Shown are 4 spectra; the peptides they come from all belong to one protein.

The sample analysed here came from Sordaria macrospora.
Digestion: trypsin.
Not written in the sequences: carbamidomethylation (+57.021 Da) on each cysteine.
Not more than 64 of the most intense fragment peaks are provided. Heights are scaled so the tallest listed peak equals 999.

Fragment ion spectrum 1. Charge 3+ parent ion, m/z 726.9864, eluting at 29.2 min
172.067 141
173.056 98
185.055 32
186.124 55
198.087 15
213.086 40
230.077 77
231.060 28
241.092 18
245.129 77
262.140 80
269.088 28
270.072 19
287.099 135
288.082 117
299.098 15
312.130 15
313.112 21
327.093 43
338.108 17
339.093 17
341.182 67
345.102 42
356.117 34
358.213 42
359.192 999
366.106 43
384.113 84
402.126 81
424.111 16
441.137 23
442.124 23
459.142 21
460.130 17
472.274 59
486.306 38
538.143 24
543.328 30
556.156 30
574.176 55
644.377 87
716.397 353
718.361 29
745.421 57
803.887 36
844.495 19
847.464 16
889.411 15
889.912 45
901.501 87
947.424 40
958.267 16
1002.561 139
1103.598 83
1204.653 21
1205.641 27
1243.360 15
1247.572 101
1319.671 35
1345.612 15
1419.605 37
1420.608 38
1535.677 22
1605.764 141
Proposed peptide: GGGDDGDGNDDTTTGKPFIPDK (0.99)
Fragment assignments: [(173.06, "internal GD"), (186.12, "internal GK"), (213.09, "internal PD"), (230.08, "internal ND"), (231.06, "internal DD"), (245.13, "internal PF"), (262.14, "y2+"), (269.09, "b4-H2O+"), (287.10, "b4+"), (288.08, "internal GDD"), (341.18, "y3-H2O+"), (345.10, "internal NDD"), (358.21, "internal PFI"), (359.19, "y3+"), (384.11, "b5-H2O+"), (402.13, "b5+"), (441.14, "b6-H2O+"), (459.14, "b6+"), (472.27, "y4+"), (486.31, "internal KPFI"), (556.16, "b7-H2O+"), (574.18, "b7+"), (716.40, "y6+"), (844.50, "y7+"), (889.41, "y17++"), (901.50, "y8+"), (958.27, "b11-NH3+"), (1002.56, "y9+"), (1103.60, "y10+"), (1204.65, "y11+"), (1319.67, "y12+"), (1605.76, "y15+")]

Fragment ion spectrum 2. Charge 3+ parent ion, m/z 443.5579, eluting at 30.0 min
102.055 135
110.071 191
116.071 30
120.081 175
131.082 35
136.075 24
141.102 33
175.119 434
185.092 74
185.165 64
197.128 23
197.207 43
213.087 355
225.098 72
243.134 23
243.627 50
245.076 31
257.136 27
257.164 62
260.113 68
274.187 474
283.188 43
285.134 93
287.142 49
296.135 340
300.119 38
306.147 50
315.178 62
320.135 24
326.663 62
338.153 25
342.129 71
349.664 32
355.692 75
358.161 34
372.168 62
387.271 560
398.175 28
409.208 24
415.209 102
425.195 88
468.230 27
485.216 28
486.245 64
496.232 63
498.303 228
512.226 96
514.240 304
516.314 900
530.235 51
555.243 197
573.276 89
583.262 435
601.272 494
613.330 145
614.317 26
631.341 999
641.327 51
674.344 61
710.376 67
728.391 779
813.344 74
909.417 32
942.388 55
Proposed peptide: ASHFASPDELVR (0.99)
Fragment assignments: [(102.06, "imm(E)"), (110.07, "imm(H)"), (120.08, "imm(F)"), (131.08, "a2+"), (175.12, "y1+"), (185.09, "internal SP"), (213.09, "internal PD"), (225.10, "internal SH"), (243.13, "internal EL"), (245.08, "internal DE"), (274.19, "y2+"), (285.13, "internal HF"), (296.14, "b3+"), (300.12, "internal SPD"), (306.15, "internal FAS"), (342.13, "internal PDE"), (349.66, "b7++"), (355.69, "y6-H2O++"), (358.16, "internal DEL"), (372.17, "internal SHF"), (387.27, "y3+"), (398.18, "b8-H2O++"), (425.20, "b4-H2O+"), (486.25, "a5+"), (496.23, "b5-H2O+"), (498.30, "y4-H2O+"), (514.24, "b5+"), (516.31, "y4+"), (573.28, "a6+"), (583.26, "b6-H2O+"), (601.27, "b6+"), (613.33, "y5-H2O+"), (614.32, "y5-NH3+"), (631.34, "y5+"), (710.38, "y6-H2O+"), (728.39, "y6+"), (813.34, "b8+"), (942.39, "b9+")]

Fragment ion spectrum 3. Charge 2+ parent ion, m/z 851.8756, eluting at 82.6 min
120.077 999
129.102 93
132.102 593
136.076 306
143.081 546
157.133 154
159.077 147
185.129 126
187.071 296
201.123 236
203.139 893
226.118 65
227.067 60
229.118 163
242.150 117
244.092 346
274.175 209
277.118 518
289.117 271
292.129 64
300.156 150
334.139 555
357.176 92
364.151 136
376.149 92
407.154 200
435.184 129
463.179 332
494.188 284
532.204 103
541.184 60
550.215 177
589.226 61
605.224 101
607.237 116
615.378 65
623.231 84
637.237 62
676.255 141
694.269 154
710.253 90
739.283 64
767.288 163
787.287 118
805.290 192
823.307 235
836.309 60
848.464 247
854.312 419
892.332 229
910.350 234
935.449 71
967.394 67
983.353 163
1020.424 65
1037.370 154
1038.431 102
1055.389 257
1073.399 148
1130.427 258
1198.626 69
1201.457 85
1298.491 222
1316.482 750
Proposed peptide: DAFESGSESYQDIAAL (0.99)
Fragment assignments: [(132.10, "y1+"), (136.08, "imm(Y)"), (143.08, "internal AA"), (159.08, "a2+"), (185.13, "y2-H2O+"), (187.07, "b2+"), (201.12, "internal DI-CO"), (203.14, "y2+"), (229.12, "internal DI"), (244.09, "internal QD"), (274.18, "y3+"), (277.12, "internal FE"), (292.13, "internal YQ"), (300.16, "internal DIA"), (334.14, "b3+"), (357.18, "internal QDI"), (364.15, "internal FES"), (407.15, "internal YQD"), (435.18, "a4+"), (463.18, "b4+"), (494.19, "internal SYQD"), (532.20, "b5-H2O+"), (550.22, "b5+"), (589.23, "b6-H2O+"), (607.24, "b6+"), (676.26, "b7-H2O+"), (694.27, "b7+"), (805.29, "b8-H2O+"), (823.31, "b8+"), (892.33, "b9-H2O+"), (910.35, "b9+"), (1055.39, "b10-H2O+"), (1073.40, "b10+"), (1201.46, "b11+"), (1298.49, "b12-H2O+"), (1316.48, "b12+")]

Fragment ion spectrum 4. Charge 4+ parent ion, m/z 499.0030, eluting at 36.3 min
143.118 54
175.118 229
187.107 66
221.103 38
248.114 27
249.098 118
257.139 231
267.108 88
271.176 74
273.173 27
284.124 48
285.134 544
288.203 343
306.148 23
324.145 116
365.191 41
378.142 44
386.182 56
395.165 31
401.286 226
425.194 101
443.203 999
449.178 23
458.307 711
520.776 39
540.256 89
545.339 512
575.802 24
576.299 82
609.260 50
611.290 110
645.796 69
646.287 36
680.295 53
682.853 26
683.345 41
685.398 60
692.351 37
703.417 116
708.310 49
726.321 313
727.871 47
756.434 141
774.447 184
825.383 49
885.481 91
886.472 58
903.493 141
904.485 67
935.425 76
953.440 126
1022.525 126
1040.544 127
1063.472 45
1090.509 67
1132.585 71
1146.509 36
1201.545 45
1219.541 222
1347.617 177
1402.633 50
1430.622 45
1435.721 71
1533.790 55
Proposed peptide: HFTGPADVQHEAGTSGLLR (0.99)
Fragment assignments: [(175.12, "y1+"), (249.10, "internal HE-H2O"), (257.14, "a2+"), (267.11, "internal HE"), (271.18, "y2-NH3+"), (273.17, "y5++"), (284.12, "internal PAD"), (285.13, "b2+"), (288.20, "y2+"), (306.15, "b6++"), (365.19, "internal VQH"), (386.18, "b3+"), (395.17, "internal QHE"), (401.29, "y3+"), (425.19, "b4-H2O+"), (443.20, "b4+"), (458.31, "y4+"), (520.78, "y10++"), (540.26, "b5+"), (545.34, "y5+"), (575.80, "y11-H2O++"), (576.30, "y11-NH3++"), (611.29, "b6+"), (645.80, "b12++"), (682.85, "y13-H2O++"), (683.35, "y13-NH3++"), (685.40, "y7-H2O+"), (703.42, "y7+"), (708.31, "b7-H2O+"), (726.32, "b7+"), (756.43, "y8-H2O+"), (774.45, "y8+"), (825.38, "b8+"), (885.48, "y9-H2O+"), (886.47, "y9-NH3+"), (903.49, "y9+"), (935.43, "b9-H2O+"), (953.44, "b9+"), (1022.53, "y10-H2O+"), (1040.54, "y10+"), (1090.51, "b10+"), (1201.55, "b11-H2O+"), (1219.54, "b11+"), (1347.62, "b13+"), (1435.72, "y14-H2O+")]

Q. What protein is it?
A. Glutaminase A (SMACR_02525, A0A8S8ZQD4).

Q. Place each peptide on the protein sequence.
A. HFTGPADVQHEAGTSGLLR (219-237), ASHFASPDELVR (316-327), DAFESGSESYQDIAAL (350-365), GGGDDGDGNDDTTTGKPFIPDK (707-728).

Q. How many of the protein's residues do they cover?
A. A total of 69 of 872 residues (8%).